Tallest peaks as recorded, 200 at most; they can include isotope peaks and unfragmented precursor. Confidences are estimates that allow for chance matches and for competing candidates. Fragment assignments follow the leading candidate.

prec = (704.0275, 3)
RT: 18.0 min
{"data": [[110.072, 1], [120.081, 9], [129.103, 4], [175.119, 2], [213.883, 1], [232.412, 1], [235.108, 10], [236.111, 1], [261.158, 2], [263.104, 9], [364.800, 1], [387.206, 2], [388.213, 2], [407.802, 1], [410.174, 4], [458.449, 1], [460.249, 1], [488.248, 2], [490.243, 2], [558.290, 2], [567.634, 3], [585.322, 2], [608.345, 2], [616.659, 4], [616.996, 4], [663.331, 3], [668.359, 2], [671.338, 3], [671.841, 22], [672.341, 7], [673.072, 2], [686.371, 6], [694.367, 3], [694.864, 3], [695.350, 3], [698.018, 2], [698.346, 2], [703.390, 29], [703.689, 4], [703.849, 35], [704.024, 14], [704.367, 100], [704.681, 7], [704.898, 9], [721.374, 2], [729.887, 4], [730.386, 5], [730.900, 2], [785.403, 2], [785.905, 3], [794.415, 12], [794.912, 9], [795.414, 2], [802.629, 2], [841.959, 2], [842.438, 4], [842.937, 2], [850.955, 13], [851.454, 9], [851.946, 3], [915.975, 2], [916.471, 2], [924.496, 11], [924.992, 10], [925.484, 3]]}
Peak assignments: 261.158 [y2], 460.249 [y4], 608.345 [y10++], 694.367 [y12++], 729.887 [y13++], 794.415 [y14++], 850.955 [y15++], 567.634 [y15+++], 924.496 [y16++], 616.659 [y16+++], 263.104 [b2], 410.174 [b3], 129.103 [y1-H2O], 721.374 [y13-NH3++], 785.403 [y14-H2O++], 785.905 [y14-NH3++], 841.959 [y15-H2O++], 842.438 [y15-NH3++], 915.975 [y16-NH3++], 235.108 [a2], 698.018 [p-H2O+++], 704.024 [p+++], 120.081 [imm. F], 236.111 [a2 isotope], 616.996 [y16+++ isotope], 694.864 [y12++ isotope], 698.346 [p-H2O+++ isotope], 730.386 [y13++ isotope], 794.912 [y14++ isotope], 795.414 [y14++ 2nd isotope], 842.937 [y15-NH3++ isotope], 851.454 [y15++ isotope], 916.471 [y16-NH3++ isotope], 924.992 [y16++ isotope]
Candidate sequences: {"DFFLEAGDRDKVKEAQNK": "90%"}
Monoisotopic mass: 2109.0491 Da
Mass error: +5.5 ppm
Explained intensity: 39%
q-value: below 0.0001
Observed mass: 2109.061 Da
Residues whose order the peaks leave open: D1-F2, G7-D8, R9-E14, A15-Q16, N17-K18

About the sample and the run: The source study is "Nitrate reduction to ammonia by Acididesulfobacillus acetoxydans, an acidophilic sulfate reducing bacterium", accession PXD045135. Species sampled: Acididesulfobacillus acetoxydans. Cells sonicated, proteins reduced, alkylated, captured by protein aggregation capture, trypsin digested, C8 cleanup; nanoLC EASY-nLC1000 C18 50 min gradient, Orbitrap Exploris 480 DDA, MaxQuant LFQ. Experimental condition: strain: DSM 29876; material: cells; medium: anoxic basal medium with glycerol and yeast extract; time: mid-exponential phase; treatment: nitrate as electron acceptor (20 mM nitrate). Digestion was done with trypsin. Spectra were acquired by HCD fragmentation; the instrument was Orbitrap Exploris 480.